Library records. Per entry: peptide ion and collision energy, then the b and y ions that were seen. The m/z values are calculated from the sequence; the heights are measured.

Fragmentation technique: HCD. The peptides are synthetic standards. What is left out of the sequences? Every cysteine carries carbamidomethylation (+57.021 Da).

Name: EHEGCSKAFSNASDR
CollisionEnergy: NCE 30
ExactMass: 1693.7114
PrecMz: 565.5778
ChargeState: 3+
m/z (Th)|int|ion
175.119|17|y1+
267.109|56|b2+
377.178|14|y3+
396.151|18|b3+
448.215|23|y4+
541.765|11|y10++
562.258|19|y5+
649.290|51|y6+
650.291|65|y12++
714.812|100|y13++
796.358|43|y7+
867.396|36|y8+

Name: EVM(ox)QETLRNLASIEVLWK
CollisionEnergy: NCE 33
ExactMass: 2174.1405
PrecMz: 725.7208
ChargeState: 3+
m/z (Th)|int|ion
147.113|55|y1+
229.118|51|b2+
333.192|100|y2+
446.276|47|y3+
545.345|24|y4+
559.269|12|b9++
664.888|28|y11++
674.387|44|y5+
721.430|14|y12++
771.954|51|y13++
787.471|15|y6+
836.475|59|y14++
874.503|79|y7+
900.504|59|y15++
945.540|56|y8+
974.022|37|y16++

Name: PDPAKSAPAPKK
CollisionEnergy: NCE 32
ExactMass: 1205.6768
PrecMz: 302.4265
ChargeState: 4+
m/z (Th)|int|ion
147.113|21|y1+
186.634|9|y3++
213.087|100|b2+
255.140|2|b5++
270.679|20|y5++
275.208|29|y2+
298.656|4|b6++
310.140|12|b3+
332.206|2|y10+++
334.174|23|b7++
372.261|80|y3+
381.177|12|b4+
443.298|22|y4+
509.272|5|b5+
540.350|24|y5+
596.304|2|b6+
611.388|3|y6+
667.341|1|b7+
698.420|8|y7+

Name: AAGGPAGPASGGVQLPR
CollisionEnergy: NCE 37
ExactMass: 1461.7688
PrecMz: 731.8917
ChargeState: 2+
m/z (Th)|int|ion
143.081|4|b2+
175.119|5|y1+
200.103|2|b3+
257.124|9|b4+
272.172|24|y2+
354.177|13|b5+
385.256|6|y3+
425.214|5|b6+
482.236|4|b7+
491.277|7|y10++
513.314|7|y4+
519.788|5|y11++
603.833|7|y13++
612.383|3|y5+
669.404|7|y6+
726.426|27|y7+
813.458|35|y8+
884.495|14|y9+
981.548|100|y10+
1038.569|70|y11+
1109.606|20|y12+
1206.659|12|y13+
1320.702|3|y15+

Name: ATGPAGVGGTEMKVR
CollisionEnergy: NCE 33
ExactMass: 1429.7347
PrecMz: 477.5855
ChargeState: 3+
m/z (Th)|int|ion
173.092|17|b2+
175.119|20|y1+
267.165|5|y4++
274.187|8|y2+
382.210|16|y6++
402.282|9|y3+
410.721|5|y7++
439.232|57|y8++
488.766|19|y9++
517.277|56|y10++
533.323|22|y4+
552.795|46|y11++
601.322|20|y12++
629.832|20|y13++
662.365|15|y5+
680.356|2|y14++
763.413|8|y6+
820.435|21|y7+
877.456|100|y8+
976.524|12|y9+
1033.546|18|y10+
1104.583|15|y11+

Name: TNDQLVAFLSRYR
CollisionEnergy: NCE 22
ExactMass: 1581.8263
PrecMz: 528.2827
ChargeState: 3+
m/z (Th)|int|ion
175.119|1|y1+
216.098|23|b2+
331.125|8|b3+
347.703|1|y5++
421.238|2|y6++
456.756|16|y7++
459.183|3|b4+
506.290|38|y8++
562.832|36|y9++
572.267|2|b5+
626.862|25|y10++
671.336|1|b6+
684.375|100|y11++
741.397|19|y12++

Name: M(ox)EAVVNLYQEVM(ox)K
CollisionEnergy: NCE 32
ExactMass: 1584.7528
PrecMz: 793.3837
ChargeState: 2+
m/z (Th)|int|ion
147.113|6|y1+
277.085|71|b2+
294.148|17|y2+
348.122|100|b3+
393.217|12|y3+
447.191|32|b4+
522.259|11|y4+
546.259|5|b5+
650.318|11|y5+
660.302|1|b6+
773.386|5|b7+
813.381|19|y6+
926.465|7|y7+
936.450|1|b8+
1040.508|22|y8+
1139.577|25|y9+
1238.645|10|y10+
1309.682|6|y11+

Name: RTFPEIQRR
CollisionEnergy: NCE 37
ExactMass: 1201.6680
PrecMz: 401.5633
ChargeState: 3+
m/z (Th)|int|ion
166.114|2|y2++
175.119|54|y1+
203.116|2|b3++
251.642|2|b4++
258.156|18|b2+
286.685|35|y4++
331.220|3|y2+
351.206|2|y5++
399.733|33|y6++
405.224|100|b3+
459.279|7|y3+
473.267|14|y7++
502.277|3|b4+
514.785|4|b8++
523.791|28|y8++
631.320|34|b5+
701.405|2|y5+
744.404|2|b6+
798.458|5|y6+
872.462|3|b7+

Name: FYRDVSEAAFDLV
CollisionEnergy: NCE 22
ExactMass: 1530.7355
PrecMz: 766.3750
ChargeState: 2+
m/z (Th)|int|ion
118.086|1|y1+
231.170|18|y2+
311.139|1|b2+
346.197|7|y3+
449.209|1|b7++
467.240|2|b3+
484.727|6|b8++
493.266|8|y4+
520.246|19|b9++
564.303|3|y5+
582.267|1|b4+
593.780|8|b10++
635.340|2|y6+
651.293|100|b11++
681.336|5|b5+
707.836|28|b12++
764.383|1|y7+
768.367|3|b6+
851.415|1|y8+
897.410|8|b7+
968.447|13|b8+
1039.484|22|b9+
1186.553|14|b10+
1221.611|1|y11+
1301.580|27|b11+
1414.664|2|b12+

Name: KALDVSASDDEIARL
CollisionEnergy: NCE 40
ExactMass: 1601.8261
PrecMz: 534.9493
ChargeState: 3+
m/z (Th)|int|ion
132.102|6|y1+
200.139|4|b2+
236.666|2|y4++
288.203|15|y2+
307.679|1|b6++
313.223|12|b3+
343.198|1|b7++
359.240|100|y3+
386.714|1|b8++
428.250|29|b4+
472.324|69|y4+
527.319|24|b5+
601.367|35|y5+
614.351|13|b6+
685.388|11|b7+
716.394|30|y6+
772.420|2|b8+
831.421|15|y7+
887.447|3|b9+
918.453|13|y8+
989.490|3|y9+
1002.474|5|b10+
1076.522|1|y10+
1131.516|2|b11+